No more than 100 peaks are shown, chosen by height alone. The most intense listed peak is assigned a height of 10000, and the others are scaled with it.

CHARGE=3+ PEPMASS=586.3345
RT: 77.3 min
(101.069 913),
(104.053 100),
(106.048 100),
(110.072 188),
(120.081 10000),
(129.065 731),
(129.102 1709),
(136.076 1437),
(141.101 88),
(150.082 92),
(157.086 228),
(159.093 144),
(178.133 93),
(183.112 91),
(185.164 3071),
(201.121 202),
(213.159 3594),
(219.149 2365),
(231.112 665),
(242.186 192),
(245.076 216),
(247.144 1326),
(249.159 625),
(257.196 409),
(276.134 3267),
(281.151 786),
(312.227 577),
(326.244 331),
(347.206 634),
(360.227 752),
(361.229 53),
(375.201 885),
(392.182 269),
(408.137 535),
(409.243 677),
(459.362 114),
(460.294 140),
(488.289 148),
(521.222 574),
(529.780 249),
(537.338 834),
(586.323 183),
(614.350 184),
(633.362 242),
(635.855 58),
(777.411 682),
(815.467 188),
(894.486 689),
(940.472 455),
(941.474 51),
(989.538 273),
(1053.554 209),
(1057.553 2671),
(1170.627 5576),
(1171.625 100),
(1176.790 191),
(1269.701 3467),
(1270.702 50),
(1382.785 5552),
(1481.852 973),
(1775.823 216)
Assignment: GAFVLVLYDEIKKYV
Confidence: confident, 99%
PTMs: none; Formula: C86H133N17O22; Precursor error: +0.3 ppm; Matched intensity: 87%; Bond coverage: 10 of 14; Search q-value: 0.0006; Taxon: Mus musculus; Stretches of unproven order: G1-A2, D9-I11, Y14-V15
Marked peaks: 101.069 (a2), 120.081 (imm(F)), 129.065 (b2), 136.076 (imm(Y)), 185.164 (int VL-CO), 213.159 (int VL), 219.149 (int FV-CO), 242.186 (int IK), 245.076 (int DE), 247.144 (int FV), 257.196 (int KK), 276.134 (b3), 281.151 (y2), 312.227 (int VLV), 326.244 (int LVL), 347.206 (a4), 360.227 (int FVL), 361.229 (int FVL iso1), 375.201 (b4), 392.182 (int LYD), 408.137 (int YDE), 409.243 (y3), 488.289 (b5), 521.222 (int LYDE), 537.338 (y4), 894.486 (y7), 1057.553 (y8), 1170.627 (y9), 1171.625 (y9 iso1), 1269.701 (y10), 1270.702 (y10 iso1), 1382.785 (y11), 1481.852 (y12)

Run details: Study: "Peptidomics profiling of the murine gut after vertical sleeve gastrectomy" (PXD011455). Sample: Mus musculus. Data were acquired on peptides that had not been treated with a protease. Spectra were acquired on Q Exactive.